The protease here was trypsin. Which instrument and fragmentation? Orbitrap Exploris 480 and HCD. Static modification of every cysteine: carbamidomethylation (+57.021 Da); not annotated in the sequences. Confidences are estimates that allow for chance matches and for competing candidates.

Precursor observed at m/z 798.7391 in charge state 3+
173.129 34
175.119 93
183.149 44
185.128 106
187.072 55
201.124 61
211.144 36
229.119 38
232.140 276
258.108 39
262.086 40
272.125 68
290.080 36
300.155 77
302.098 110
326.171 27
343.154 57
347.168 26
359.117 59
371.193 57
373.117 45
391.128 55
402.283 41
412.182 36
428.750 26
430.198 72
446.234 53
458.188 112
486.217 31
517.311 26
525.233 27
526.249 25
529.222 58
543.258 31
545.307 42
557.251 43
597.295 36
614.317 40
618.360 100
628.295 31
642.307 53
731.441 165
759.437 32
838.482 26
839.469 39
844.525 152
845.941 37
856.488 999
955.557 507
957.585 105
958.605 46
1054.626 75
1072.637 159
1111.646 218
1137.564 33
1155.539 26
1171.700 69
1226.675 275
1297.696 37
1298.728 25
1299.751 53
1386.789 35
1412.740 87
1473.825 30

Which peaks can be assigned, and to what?
175.119,y1
402.283,y3
517.311,y4
618.360,y5
731.441,y6
844.525,y7
1072.637,y9
1171.700,y10
1299.751,y12
1386.789,y13
1473.825,y14
845.941,y16(2+)
201.124,b2
1054.626,y9-H2O
173.129,a2
373.117,int. TCE-H2O
391.128,int. TCE

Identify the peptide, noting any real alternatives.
{"VTCETLGCSSGAVDIIITDVKR": "firm"}

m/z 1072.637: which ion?
The ion at m/z 1072.637 is y9, corresponding to the last 9 residues (DIIITDVKR), charge 1+.